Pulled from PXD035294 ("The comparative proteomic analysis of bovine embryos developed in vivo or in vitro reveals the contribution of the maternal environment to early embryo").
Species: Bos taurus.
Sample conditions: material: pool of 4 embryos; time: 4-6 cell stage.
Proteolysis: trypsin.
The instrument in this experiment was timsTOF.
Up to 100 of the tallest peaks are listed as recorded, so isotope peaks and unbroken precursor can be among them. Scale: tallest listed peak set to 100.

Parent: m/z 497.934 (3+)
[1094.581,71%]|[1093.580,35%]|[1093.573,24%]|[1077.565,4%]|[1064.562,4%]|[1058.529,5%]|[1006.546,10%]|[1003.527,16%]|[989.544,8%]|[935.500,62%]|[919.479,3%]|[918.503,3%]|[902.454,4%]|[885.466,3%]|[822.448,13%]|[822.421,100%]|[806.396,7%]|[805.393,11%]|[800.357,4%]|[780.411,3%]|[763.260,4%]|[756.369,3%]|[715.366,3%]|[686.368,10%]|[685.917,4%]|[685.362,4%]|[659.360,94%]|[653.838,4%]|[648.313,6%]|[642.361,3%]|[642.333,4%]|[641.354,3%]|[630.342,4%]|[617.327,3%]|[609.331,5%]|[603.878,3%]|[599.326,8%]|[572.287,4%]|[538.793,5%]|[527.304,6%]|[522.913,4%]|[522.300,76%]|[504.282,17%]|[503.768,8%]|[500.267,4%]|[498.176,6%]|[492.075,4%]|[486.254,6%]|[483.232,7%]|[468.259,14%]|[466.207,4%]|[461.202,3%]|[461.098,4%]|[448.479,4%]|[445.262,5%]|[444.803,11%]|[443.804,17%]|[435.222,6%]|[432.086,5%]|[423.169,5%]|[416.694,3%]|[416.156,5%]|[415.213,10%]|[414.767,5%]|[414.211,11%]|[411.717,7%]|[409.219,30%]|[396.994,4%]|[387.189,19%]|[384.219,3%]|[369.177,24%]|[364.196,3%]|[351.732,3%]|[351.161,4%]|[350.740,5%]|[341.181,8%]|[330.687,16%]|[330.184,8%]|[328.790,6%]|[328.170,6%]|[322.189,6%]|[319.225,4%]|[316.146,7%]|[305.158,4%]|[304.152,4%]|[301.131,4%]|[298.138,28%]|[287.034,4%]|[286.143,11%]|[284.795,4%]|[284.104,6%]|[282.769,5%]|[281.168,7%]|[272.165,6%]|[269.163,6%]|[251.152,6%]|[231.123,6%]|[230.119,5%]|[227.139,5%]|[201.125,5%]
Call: GIDISALYHLSFR
Confidence: 0.99
Also possible: none
Calculated monoisotopic mass: 1490.7882 Da
Matched intensity: 50%
Cleavages seen: 9 of 12
Organism: Bos taurus
Precursor neutral mass: 1490.780 Da
Peaks accounted for:
  201.125 internal IS
  251.152 internal HL
  286.143 b3
  301.131 internal YH
  322.189 y2
  330.184 y5++
  387.189 internal DISA
  409.219 y3
  411.717 y6++
  414.211 internal LYH
  435.222 internal SALY
  468.259 y7++
  486.254 b5
  503.768 y8++
  522.300 y4
  641.354 y5-H2O
  642.333 y5-NH3
  659.360 y5
  805.393 y6-NH3
  806.396 y6-NH3 isotope
  822.421 y6
  935.500 y7
  1006.546 y8
  1093.580 y9